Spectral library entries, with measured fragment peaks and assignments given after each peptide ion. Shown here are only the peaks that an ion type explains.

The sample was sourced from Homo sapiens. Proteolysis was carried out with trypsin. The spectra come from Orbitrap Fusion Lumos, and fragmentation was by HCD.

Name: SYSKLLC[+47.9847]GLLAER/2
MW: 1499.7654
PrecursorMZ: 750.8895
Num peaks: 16
136.075 12 imm Y
175.119 29 y1
216.134 15 internal SK
223.108 14 a2
304.161 41 y2
375.198 100 y3
466.232 10 b4
488.281 72 y4
561.304 15 b5-H2O
579.313 21 b5
601.369 15 y5
658.387 67 y6
692.394 25 b6
809.382 20 y7
1013.505 11 b9
1250.673 6 y11
Estimated confidence: 0.90